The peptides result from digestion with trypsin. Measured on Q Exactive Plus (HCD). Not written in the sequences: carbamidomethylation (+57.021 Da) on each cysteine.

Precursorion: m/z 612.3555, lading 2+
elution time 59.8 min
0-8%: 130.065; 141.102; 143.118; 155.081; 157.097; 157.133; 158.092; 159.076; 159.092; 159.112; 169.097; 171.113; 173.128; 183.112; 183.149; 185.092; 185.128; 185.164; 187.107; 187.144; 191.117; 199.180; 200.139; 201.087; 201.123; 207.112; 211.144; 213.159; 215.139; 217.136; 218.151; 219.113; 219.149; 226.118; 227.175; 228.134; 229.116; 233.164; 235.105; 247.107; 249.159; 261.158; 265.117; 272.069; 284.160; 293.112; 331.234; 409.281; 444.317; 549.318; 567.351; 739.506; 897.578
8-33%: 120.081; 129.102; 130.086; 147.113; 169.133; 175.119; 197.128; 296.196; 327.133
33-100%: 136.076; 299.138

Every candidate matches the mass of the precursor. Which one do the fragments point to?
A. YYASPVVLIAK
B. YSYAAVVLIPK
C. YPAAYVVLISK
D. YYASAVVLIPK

The peptide is YYASPVVLIAK (A). Tally of matched b and y ions: 7 for A, 2 for B, 1 for C and 4 for D.

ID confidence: almost certain, 99%
Labelled peaks:
- 129.102: y1-H2O
- 130.086: y1-NH3
- 136.076: immonium Y
- 147.113: y1
- 157.097: int(SP-CO)
- 157.133: int(IA-CO)
- 159.076: int(AS)
- 169.133: int(PV-CO)
- 185.092: int(SP)
- 185.128: int(IA)
- 185.164: int(VL-CO)
- 197.128: int(PV)
- 199.180: int(LI-CO)
- 200.139: y2-H2O
- 201.123: y2-NH3
- 207.112: int(YA-CO)
- 213.159: int(VL)
- 218.151: y2
- 227.175: int(LI)
- 235.105: int(YA)
- 284.160: int(SPV)
- 296.196: int(PVV)
- 299.138: a2
- 327.133: b2
- 331.234: y3
- 409.281: int(PVVL)
- 444.317: y4
- 739.506: y7
- 897.578: y9